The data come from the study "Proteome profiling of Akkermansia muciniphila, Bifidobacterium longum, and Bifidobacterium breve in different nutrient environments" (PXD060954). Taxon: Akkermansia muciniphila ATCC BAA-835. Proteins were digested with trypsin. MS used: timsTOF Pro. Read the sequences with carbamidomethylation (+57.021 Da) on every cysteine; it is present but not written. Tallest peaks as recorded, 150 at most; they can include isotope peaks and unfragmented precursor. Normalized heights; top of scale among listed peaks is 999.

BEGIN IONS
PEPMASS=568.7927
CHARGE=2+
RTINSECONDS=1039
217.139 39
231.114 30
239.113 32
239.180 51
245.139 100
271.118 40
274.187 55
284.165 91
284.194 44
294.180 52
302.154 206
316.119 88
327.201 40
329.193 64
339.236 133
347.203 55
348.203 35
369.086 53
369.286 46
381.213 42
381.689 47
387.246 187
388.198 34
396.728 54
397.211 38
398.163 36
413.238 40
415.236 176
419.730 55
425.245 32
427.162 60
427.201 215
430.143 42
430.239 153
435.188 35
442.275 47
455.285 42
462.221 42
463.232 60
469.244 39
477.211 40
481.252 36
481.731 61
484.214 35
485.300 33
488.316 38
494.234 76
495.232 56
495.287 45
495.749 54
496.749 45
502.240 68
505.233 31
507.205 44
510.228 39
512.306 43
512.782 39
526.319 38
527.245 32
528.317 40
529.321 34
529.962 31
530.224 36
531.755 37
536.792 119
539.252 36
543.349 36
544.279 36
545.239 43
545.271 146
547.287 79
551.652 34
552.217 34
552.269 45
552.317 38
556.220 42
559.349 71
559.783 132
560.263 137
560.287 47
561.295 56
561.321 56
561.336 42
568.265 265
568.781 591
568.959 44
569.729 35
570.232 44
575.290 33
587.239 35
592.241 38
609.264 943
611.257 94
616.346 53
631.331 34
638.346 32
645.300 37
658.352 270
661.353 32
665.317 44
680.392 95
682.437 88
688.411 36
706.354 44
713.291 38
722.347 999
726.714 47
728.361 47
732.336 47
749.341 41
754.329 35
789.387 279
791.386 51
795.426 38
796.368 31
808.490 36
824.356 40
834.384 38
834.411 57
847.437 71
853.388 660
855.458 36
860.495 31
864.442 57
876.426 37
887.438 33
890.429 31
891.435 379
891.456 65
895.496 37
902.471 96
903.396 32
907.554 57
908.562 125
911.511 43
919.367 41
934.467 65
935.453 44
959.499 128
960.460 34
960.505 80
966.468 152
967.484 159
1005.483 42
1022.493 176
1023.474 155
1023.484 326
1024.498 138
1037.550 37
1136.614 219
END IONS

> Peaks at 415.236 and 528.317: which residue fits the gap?
With a residue mass of 113.084, leucine or isoleucine (L/I) matches the gap of 113.081.

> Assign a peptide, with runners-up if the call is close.
#1 IGLMLDM(ox)TAR	99%

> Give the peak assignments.
347.203 is y3 | 494.234 is y4 | 609.264 is y5 | 722.347 is y6 | 853.388 is y7 | 427.201 is y7^2 | 966.468 is y8 | 1023.484 is y9 | 284.194 is b3 | 415.236 is b4 | 528.317 is b5 | 891.435 is b8 | 329.193 is y3-18 | 430.239 is y4-64 | 477.211 is y4-17 | 592.241 is y5-17 | 658.352 is y6-64 | 789.387 is y7-64 | 902.471 is y8-64 | 959.499 is y9-64 | 1005.483 is y9-18 | 536.792 is precursor-64^2 | 559.783 is precursor-18^2 | 302.154 is internal GLM | 560.287 is precursor-18^2 iso1 | 960.505 is y9-64 iso1

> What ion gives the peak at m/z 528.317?
The ion observed at m/z 528.317 is b5. It represents the first 5 residues (IGLML), charge 1+.

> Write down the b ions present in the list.
b3, b4, b5 and b8.